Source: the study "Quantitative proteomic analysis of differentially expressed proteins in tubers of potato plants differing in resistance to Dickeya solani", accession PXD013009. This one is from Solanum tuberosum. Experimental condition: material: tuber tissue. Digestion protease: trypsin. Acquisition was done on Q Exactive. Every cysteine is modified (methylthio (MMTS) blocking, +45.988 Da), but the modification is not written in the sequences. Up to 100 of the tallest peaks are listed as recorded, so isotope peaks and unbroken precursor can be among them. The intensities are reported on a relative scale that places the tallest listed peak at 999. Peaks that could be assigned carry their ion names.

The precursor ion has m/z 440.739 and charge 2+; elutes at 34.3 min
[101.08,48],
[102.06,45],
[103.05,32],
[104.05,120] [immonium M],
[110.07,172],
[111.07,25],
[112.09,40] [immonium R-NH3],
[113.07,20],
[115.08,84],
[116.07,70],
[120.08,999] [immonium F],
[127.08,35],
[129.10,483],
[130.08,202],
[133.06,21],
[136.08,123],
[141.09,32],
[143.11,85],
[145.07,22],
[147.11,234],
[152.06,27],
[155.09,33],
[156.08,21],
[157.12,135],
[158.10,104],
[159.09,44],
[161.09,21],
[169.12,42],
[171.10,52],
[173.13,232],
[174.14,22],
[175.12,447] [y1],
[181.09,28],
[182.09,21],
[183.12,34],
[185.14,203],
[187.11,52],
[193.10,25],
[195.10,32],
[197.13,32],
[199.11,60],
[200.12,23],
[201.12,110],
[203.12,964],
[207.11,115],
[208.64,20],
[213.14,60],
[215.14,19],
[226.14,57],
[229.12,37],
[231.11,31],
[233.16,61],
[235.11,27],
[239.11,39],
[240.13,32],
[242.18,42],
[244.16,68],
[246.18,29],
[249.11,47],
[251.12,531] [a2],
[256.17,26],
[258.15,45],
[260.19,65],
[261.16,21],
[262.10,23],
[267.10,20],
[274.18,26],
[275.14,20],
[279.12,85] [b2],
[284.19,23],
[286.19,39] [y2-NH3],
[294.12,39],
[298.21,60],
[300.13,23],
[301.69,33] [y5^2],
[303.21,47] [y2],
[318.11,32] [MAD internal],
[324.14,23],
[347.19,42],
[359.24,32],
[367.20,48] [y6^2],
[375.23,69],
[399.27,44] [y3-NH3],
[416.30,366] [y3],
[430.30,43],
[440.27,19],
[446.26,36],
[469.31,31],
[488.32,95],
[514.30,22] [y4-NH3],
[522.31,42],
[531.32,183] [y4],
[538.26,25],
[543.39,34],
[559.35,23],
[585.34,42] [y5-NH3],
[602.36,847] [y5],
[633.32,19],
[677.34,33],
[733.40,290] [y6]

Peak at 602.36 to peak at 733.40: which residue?
Measured gap 131.04 versus residue mass 131.04: a match to methionine (M).

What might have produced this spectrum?
- FMADLKR (confidence 99%)

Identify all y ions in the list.
y1, y2, y3, y4, y5 and y6.

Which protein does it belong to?
NAD-dependent malic enzyme, mitochondrial (P37221), residues 92 to 98 (shared; other genes: 1).

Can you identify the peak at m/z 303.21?
The m/z 303.21 peak is y2, meaning the last 2 residues (KR), charge 1+.